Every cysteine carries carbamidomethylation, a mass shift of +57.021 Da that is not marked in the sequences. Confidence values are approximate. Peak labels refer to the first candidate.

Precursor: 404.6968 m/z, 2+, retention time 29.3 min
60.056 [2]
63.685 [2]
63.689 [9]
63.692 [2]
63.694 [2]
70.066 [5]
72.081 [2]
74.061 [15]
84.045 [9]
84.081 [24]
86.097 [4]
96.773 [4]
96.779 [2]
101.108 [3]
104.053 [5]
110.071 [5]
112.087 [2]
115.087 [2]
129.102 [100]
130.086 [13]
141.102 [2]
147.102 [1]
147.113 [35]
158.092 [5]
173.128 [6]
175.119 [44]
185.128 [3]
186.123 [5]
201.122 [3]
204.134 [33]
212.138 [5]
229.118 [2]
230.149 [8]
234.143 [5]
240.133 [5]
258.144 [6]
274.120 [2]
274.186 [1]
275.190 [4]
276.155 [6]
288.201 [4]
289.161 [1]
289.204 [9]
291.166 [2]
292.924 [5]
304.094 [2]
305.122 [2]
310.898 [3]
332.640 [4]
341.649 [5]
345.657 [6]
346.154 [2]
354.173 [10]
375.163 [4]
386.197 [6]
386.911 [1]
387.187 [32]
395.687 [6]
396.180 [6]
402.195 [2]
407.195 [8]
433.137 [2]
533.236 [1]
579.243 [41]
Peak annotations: y1 +K at 147.113 | y2 +E at 276.155 | y3 +M at 407.195 | y5 +GD at 579.243 | y6++ +K at 354.173 | b2 +TK at 230.149 | b4 +GD at 402.195 | b5 +M at 533.236 | y1-H2O at 129.102 | y1-NH3 at 130.086 | y2-H2O at 258.144 | y6-NH3++ at 345.657 | b2-H2O at 212.138 | a1 at 74.061 | parent-H2O++ at 395.687 | parent-NH3++ at 396.180 | internal GDM at 304.094 | internal GDME at 433.137 | imm(E-H2O) at 84.045 | imm(K-NH3) at 84.081 | imm(K) at 101.108 | imm(M) at 104.053
Leading candidate: TKGDMEK [0.98]
Elemental formula: C32H57N9O13S | Share of listed intensity explained: 56% | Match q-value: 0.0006 | Measured neutral mass: 807.379 Da

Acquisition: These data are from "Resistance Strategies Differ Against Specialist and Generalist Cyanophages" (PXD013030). Sample conditions: organism: Synechococcus; treatment: cyanophage infection. The protease used was trypsin. Setup: Q Exactive, HCD.